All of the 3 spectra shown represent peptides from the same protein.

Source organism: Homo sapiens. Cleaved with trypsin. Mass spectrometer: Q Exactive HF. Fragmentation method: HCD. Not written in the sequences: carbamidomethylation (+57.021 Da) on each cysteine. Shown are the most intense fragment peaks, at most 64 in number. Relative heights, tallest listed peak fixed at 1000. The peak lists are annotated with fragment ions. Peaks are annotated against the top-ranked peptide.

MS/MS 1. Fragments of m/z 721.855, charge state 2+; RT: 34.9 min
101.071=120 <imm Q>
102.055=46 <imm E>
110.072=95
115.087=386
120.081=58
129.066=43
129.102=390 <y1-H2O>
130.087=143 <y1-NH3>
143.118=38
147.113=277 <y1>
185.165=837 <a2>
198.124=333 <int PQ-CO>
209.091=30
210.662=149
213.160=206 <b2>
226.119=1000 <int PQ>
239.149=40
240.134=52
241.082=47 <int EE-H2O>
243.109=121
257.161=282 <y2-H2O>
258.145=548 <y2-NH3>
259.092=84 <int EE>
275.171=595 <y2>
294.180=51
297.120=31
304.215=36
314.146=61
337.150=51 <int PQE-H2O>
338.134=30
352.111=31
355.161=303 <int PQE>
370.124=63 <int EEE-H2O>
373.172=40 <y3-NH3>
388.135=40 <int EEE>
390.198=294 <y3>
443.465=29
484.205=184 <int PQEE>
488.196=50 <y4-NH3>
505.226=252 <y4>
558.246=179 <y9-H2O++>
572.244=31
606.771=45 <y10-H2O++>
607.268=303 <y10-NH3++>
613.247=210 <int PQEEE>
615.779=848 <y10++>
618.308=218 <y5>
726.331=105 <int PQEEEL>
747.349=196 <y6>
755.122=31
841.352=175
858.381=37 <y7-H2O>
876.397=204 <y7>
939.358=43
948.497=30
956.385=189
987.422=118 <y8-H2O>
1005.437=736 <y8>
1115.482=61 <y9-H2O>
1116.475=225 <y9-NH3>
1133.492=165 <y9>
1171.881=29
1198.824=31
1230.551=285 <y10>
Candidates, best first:
  LVPQEEELDDQK (99%)

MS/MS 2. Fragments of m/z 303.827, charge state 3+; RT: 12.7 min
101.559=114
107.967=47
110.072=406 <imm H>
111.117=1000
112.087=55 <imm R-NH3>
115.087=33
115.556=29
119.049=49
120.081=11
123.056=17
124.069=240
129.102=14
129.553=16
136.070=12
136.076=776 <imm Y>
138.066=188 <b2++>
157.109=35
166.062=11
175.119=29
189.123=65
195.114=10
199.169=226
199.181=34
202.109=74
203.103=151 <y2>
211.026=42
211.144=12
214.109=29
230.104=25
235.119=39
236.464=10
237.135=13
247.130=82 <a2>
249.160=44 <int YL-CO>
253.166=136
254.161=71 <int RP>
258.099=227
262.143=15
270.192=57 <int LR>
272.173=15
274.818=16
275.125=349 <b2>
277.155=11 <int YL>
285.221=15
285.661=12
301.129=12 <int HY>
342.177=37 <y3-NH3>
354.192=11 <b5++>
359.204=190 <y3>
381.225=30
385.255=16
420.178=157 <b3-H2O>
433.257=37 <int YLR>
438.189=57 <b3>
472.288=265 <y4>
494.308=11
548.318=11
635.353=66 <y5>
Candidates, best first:
  HHYLRPS (90%)

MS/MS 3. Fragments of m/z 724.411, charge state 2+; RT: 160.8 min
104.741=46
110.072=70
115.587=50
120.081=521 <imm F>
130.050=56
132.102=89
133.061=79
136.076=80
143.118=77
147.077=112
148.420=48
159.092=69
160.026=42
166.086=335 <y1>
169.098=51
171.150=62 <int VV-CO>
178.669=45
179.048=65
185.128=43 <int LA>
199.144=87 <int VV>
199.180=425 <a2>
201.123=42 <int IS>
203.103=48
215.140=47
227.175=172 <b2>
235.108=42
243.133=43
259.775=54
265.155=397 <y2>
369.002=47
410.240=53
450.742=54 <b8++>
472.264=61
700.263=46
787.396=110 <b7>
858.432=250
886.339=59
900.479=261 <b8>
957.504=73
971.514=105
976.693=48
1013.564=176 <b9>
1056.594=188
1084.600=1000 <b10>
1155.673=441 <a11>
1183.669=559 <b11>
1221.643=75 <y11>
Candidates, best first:
  IISSDRDLLAVVF (99%)

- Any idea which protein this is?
  X-ray repair cross-complementing protein 6 (XRCC6, P12956).

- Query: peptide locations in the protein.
  IISSDRDLLAVVF (75-87), HHYLRPS (359-365), LVPQEEELDDQK (413-424).

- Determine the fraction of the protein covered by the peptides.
  Covered: 32 of 609 residues = 5%.